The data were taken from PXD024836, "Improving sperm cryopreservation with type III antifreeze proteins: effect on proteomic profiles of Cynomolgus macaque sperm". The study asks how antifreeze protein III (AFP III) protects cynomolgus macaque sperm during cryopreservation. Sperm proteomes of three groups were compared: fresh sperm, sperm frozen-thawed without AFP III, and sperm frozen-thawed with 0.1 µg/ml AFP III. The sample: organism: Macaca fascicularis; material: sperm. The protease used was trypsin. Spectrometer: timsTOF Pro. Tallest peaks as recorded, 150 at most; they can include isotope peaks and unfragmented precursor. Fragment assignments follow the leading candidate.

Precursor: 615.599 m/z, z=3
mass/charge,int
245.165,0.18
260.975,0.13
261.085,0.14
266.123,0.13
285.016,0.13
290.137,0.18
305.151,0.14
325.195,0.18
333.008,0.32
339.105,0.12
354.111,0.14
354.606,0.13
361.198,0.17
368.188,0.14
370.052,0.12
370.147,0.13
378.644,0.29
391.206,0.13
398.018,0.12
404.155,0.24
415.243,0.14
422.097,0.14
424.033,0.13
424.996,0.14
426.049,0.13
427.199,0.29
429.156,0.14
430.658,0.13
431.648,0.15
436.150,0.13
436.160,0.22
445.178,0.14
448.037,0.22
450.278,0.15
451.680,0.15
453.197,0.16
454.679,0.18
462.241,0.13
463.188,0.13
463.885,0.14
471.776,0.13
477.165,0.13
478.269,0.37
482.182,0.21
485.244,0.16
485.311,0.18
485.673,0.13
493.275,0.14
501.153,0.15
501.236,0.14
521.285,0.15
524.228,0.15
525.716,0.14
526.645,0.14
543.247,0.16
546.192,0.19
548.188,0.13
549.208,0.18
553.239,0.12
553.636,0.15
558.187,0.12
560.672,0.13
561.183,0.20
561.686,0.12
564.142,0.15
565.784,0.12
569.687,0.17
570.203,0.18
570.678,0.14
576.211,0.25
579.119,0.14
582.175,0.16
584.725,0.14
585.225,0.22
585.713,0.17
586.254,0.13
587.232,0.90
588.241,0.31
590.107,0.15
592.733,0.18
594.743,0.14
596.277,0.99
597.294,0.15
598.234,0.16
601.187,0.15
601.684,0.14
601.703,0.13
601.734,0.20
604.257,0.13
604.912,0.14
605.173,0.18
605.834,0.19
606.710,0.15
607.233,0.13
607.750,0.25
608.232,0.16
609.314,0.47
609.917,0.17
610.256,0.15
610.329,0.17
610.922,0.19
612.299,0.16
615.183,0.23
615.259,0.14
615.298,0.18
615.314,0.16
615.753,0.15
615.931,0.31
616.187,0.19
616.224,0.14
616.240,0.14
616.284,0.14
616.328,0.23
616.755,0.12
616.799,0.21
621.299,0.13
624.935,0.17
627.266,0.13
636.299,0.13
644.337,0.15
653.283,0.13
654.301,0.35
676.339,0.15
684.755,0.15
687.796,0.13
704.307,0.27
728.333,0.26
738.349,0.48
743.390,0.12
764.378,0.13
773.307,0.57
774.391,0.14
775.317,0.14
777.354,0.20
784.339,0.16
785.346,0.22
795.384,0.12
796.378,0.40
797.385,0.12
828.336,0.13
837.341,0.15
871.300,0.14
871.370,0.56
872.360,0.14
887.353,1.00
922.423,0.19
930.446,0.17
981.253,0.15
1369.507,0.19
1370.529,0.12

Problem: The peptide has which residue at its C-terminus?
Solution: Arginine, i.e. R.

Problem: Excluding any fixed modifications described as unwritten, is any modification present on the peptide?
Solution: Yes (carbamidomethylation on C11).

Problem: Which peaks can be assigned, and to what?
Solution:
m/z 427.199: y3
m/z 587.232: y4
m/z 773.307: y5
m/z 887.353: y6
m/z 525.716: y7^2+
m/z 266.123: b2
m/z 478.269: b4
m/z 609.314: b5
m/z 738.349: b6
m/z 795.384: b7
m/z 570.203: y4-17
m/z 378.644: y5-17^2+
m/z 361.198: b3-18
m/z 777.354: b7-18
m/z 450.278: a4
m/z 609.917: precursor-17^3+
m/z 588.241: y4 M+1
m/z 610.256: precursor-17^3+ M+1

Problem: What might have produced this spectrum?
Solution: HQLVMEGYNWC(+57.02)HDR, confident, 99%

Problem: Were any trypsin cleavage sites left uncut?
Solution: Count: 0.

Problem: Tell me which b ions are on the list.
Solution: b2, b4, b5, b6 and b7.

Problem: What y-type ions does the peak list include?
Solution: y3, y4, y5, y6 and y7.